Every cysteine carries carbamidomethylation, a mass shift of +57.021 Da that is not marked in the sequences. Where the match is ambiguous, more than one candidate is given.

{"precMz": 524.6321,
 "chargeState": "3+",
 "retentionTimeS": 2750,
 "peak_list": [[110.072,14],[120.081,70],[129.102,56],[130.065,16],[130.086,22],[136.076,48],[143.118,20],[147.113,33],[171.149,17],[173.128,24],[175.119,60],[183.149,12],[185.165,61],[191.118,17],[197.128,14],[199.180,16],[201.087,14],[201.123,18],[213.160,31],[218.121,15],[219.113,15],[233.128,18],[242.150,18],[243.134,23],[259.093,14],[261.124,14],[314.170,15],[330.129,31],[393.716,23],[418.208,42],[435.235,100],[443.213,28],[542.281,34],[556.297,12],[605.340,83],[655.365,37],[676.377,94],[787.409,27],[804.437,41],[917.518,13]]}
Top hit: VLEEALIQAGLPYR, probability 0.99
Mods: none
Formula: C72H118N18O21
Precursor mass error: +1.6 ppm
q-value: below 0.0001
Protein match: DNA helicase II (uvrD, B6EPK3)
Residues: 362-375
Organism: Aliivibrio salmonicida
Observed mass: 1570.874 Da
Stretches of unproven order: V1-L2, E3-A5, G10-L11, P12-Y13
Marked peaks: 435.24 y3; 676.38 y6; 605.34 y5; 185.17 a2; 175.12 y1; 136.08 Y immonium; 418.21 y3-NH3; 804.44 y7; 655.37 b6; 542.28 b5; 213.16 b2; 330.13 EEA internal; 443.21 LEEA internal; 787.41 y7-NH3; 243.13 LE internal; 242.15 IQ internal; 233.13 PY-CO internal; 218.12 y3²⁺; 314.17 EAL internal; 261.12 PY internal; 201.09 EA internal; 259.09 EE internal; 917.52 y8

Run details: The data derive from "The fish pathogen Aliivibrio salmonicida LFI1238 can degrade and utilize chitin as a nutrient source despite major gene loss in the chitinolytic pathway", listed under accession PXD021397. Source species: Aliivibrio salmonicida LFI1238. Experimental condition: strain: LFI1238; medium: minimal medium with 1% beta-chitin as sole carbon source; time: mid-exponential phase. For digestion, trypsin was used. Setup: Q Exactive, HCD.